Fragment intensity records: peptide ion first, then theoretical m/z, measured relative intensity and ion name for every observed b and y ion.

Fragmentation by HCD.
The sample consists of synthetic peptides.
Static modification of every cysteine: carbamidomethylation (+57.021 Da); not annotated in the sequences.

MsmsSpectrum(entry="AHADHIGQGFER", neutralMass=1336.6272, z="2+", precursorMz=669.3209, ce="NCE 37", moz=[175.119, 209.103, 280.140, 304.162, 395.167, 472.241, 508.251, 529.754, 532.226, 565.273, 633.802, 636.310, 645.310, 693.331, 806.416, 943.474, 1058.501, 1129.538], I=[40, 100, 21, 5, 16, 8, 11, 4, 16, 4, 18, 5, 5, 70, 37, 61, 30, 41], label=["y1", "b2", "b3", "y2", "b4", "y8^2", "y4", "y9^2", "b5", "y10^2", "y11^2", "y5", "b6", "y6", "y7", "y8", "y9", "y10"])

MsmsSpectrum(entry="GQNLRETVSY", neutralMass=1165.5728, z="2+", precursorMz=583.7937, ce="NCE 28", moz=[182.081, 186.087, 269.113, 300.130, 368.182, 377.690, 400.206, 413.214, 449.741, 493.257, 569.315, 698.358, 754.373, 799.406, 867.457, 898.474, 981.500, 985.506], I=[45, 14, 94, 3, 3, 1, 4, 1, 4, 8, 4, 4, 9, 21, 6, 100, 27, 35], label=["y1", "b2", "y2", "b3", "y3", "y6^2", "b7^2", "b4", "b8^2", "b9^2", "b5", "b6", "y6", "b7", "y7", "b8", "y8", "b9"])

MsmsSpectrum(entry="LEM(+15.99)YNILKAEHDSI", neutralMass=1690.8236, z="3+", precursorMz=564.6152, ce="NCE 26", moz=[132.102, 219.134, 243.134, 390.169, 400.201, 456.743, 471.220, 513.285, 570.306, 600.262, 651.838, 667.276, 671.299, 679.842, 725.356, 737.356, 780.360, 780.872, 789.877, 799.394, 893.444, 912.479, 1025.563, 1139.605], I=[4, 7, 37, 6, 5, 3, 5, 3, 5, 2, 21, 4, 8, 3, 100, 8, 9, 19, 58, 9, 1, 6, 2, 2], label=["y1", "y2", "b2", "b3", "y7^2", "y8^2", "y4", "y9^2", "y10^2", "y5", "y11^2", "b5", "y6", "b11^2", "y12^2", "b12^2", "b6", "b13^2", "y13^2", "y7", "b7", "y8", "y9", "y10"])

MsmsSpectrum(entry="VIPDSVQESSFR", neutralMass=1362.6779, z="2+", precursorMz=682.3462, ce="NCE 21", moz=[213.160, 576.270, 632.812, 753.353, 1151.533], I=[5, 100, 1, 1, 11], label=["b2", "y10^2", "y11^2", "y6", "y10"])

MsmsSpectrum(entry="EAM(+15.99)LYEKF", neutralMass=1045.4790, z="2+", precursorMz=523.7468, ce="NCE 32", moz=[166.086, 201.087, 294.181, 348.122, 423.224, 423.707, 461.206, 586.287, 699.371, 846.407], I=[58, 10, 100, 29, 58, 13, 6, 100, 65, 23], label=["y1", "b2", "y2", "b3", "y3", "y6^2", "b4", "y4", "y5", "y6"])

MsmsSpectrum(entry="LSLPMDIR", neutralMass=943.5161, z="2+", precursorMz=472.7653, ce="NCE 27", moz=[175.119, 201.123, 288.203, 316.165, 372.707, 403.230, 534.270, 631.323, 744.407, 831.439], I=[2, 14, 24, 42, 15, 3, 6, 100, 16, 17], label=["y1", "b2", "y2", "y5^2", "y6^2", "y3", "y4", "y5", "y6", "y7"])

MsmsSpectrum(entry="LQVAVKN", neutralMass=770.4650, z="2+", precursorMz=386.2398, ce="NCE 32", moz=[133.061, 216.134, 242.150, 261.156, 320.213, 341.218, 360.224, 412.255, 431.261, 530.330, 658.388], I=[18, 4, 78, 100, 6, 10, 29, 4, 34, 47, 7], label=["y1", "y4^2", "b2", "y2", "b6^2", "b3", "y3", "b4", "y4", "y5", "y6"])

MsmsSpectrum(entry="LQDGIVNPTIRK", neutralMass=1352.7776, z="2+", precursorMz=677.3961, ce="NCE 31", moz=[147.113, 242.150, 303.214, 357.177, 414.198, 414.259, 416.298, 517.346, 527.282, 556.825, 614.398, 620.854, 626.351, 728.441, 740.394, 827.510, 837.446, 940.594, 997.615, 1112.642, 1240.701], I=[2, 41, 7, 15, 20, 2, 2, 2, 7, 10, 57, 15, 4, 62, 2, 89, 3, 9, 41, 100, 2], label=["y1", "b2", "y2", "b3", "b4", "y7^2", "y3", "y4", "b5", "y10^2", "y5", "y11^2", "b6", "y6", "b7", "y7", "b8", "y8", "y9", "y10", "y11"])

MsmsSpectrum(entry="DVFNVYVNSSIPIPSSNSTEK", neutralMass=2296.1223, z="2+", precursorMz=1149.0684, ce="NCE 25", moz=[215.103, 362.171, 464.235, 476.214, 530.269, 575.282, 578.278, 665.310, 738.346, 752.342, 837.414, 849.395, 951.457, 962.479, 1038.489, 1059.532, 1125.521, 1172.616, 1238.605, 1259.648, 1346.680, 1448.742, 1460.723, 1559.791, 1722.854], I=[2, 3, 2, 12, 3, 26, 2, 3, 14, 2, 16, 71, 4, 2, 11, 100, 2, 9, 3, 7, 8, 2, 17, 8, 10], label=["b2", "b3", "y4", "b4", "y10^2", "b5", "y5", "y6", "b6", "y7", "b7", "y8", "b8", "y9", "b9", "y10", "b10", "y11", "b11", "y12", "y13", "b13", "y14", "y15", "y16"])